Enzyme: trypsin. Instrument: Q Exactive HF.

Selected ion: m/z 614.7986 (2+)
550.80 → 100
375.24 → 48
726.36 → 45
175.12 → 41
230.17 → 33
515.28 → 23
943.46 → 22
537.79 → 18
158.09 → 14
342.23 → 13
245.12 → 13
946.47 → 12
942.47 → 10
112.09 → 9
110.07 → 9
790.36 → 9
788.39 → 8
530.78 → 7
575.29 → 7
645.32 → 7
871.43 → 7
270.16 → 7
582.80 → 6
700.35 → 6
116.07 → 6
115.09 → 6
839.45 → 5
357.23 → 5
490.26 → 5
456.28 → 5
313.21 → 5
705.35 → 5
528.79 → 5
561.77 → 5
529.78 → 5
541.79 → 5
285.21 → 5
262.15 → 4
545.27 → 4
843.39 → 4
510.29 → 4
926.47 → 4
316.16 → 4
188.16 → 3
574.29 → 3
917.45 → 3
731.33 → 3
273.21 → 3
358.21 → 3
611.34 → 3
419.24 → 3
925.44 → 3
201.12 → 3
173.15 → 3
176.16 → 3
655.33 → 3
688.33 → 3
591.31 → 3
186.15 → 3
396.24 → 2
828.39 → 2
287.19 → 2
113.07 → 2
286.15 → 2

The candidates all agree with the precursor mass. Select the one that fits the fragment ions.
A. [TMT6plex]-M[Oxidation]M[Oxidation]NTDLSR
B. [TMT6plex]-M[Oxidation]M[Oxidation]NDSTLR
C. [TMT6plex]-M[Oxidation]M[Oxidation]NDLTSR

A, peptide [TMT6plex]-M[Oxidation]M[Oxidation]NTDLSR.

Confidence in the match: firm
Fragment matches: 112.09 [R-NH3 immonium] | 158.09 [y1-NH3] | 175.12 [y1] | 230.17 [tag ion] | 245.12 [y2-NH3] | 262.15 [y2] | 357.23 [y3-H2O] | 358.21 [y3-NH3] | 375.24 [y3] | 490.26 [y4] | 574.29 [y5-NH3] | 582.80 [p-CH4SO^2+] | 591.31 [y5] | 688.33 [y6-NH3] | 705.35 [y6] | 788.39 [y7-CH4SO] | 790.36 [b5-CH4SO]